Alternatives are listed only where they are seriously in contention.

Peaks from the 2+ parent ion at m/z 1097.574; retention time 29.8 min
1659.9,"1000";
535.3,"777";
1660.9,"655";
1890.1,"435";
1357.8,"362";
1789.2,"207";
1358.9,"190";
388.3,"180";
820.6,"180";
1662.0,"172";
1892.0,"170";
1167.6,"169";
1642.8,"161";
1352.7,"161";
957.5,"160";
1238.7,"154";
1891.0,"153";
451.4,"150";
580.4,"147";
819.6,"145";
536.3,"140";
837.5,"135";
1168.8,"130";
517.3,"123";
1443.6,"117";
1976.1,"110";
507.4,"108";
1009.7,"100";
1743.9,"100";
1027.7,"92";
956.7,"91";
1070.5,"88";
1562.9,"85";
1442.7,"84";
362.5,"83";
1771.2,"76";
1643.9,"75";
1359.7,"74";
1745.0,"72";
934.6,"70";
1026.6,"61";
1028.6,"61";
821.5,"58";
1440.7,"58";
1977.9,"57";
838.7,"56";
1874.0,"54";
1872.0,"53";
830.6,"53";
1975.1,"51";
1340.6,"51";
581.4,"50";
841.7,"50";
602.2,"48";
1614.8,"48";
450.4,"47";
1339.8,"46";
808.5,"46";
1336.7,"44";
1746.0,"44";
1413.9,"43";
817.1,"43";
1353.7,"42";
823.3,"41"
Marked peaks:
y(1) +K(+304.21)	451.4
y(2) +E	580.4
y(4) +QE	837.5
y(8)	1167.6
y(9) +A	1238.7
y(10) +N	1352.7
y(12) +PL	1562.9
y(13) +P	1659.9
y(13)^2+	830.6
b(2) +(+304.21)-TE	535.3
b(6)	956.7
b(7) +A	1027.7
b(11)	1357.8
b(13) +QE	1614.8
b(14) +E	1743.9
y(4)-18	819.6
y(5)-18	934.6
y(13)-17	1642.8
b(2)-18	517.3
b(11)-18	1339.8
b(11)-17	1340.6
a(2)	507.4
y(6) or b(7)-18	1009.7
b(2) isotope	536.3
y(2) isotope	581.4
y(4) isotope	838.7
b(7) isotope	1028.6
y(8) isotope	1168.8
y(10) isotope	1353.7
b(11) isotope	1358.9
y(13)-17 isotope	1643.9
y(13) isotope	1660.9
b(14) isotope	1745.0
ID: (+304.21)-TEPPLNASAGDQEEK(+304.21)
Confidence: secure, 99%
Modifications: an iTRAQ 8-plex tag on the N-terminus and an iTRAQ 8-plex tag on K15
Chemical formula: C79[13C]14H152N24[15N]2O34
Calculated monoisotopic mass: 2193.1375 Da
Share of listed intensity explained: 65%
Cleavages seen: 8 of 14
From protein: Hypoxia up-regulated protein 1 (Hyou1, Q63617)
Residues: 926-940

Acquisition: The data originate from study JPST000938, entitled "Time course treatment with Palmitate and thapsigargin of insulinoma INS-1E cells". Biological source: Rattus rattus. The sample: material: INS-1E insulinoma cells; strain: INS-1E. Proteins were digested with trypsin. How were the spectra acquired? On LTQ Orbitrap Velos, using CID. Fragment tolerance: 0.5 m/z.